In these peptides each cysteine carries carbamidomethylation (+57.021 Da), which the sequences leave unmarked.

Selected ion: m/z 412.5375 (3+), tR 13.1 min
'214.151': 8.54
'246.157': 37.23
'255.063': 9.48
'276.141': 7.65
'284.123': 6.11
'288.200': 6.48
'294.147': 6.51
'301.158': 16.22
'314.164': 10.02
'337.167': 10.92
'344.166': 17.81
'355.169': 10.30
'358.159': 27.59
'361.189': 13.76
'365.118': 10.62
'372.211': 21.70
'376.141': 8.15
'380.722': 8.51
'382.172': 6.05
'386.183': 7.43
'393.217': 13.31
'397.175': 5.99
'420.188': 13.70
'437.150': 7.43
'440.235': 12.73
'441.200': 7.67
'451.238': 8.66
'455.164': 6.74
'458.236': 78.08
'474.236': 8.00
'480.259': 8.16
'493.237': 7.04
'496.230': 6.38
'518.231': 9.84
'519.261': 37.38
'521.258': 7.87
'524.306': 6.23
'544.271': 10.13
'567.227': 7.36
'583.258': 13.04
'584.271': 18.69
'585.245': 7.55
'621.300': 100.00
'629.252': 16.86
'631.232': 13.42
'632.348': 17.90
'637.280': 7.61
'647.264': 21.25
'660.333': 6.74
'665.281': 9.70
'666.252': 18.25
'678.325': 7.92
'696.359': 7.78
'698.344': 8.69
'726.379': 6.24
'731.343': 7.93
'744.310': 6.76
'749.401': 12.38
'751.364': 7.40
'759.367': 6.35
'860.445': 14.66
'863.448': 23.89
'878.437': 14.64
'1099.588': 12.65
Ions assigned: 246.157 y2, 284.123 internal-PDA, 358.159 b3, 361.189 y3, 458.236 y4, 621.300 y5, 749.401 y6, 878.437 y7
Peptide: LEDEKYPDAR, probability 99%
Modifications: none; Elemental formula: C53H82N14O20; Theoretical neutral mass: 1234.5830 Da; Precursor error: +6.2 ppm; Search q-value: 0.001; Observed mass: 1234.591 Da; Order not fixed by the main ion series: L1-D3, A9-R10

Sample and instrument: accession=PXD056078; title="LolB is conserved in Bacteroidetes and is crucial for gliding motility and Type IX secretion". The sample comes from Flavobacterium johnsoniae. The protease here was trypsin. Mass spectrometer used: timsTOF Pro.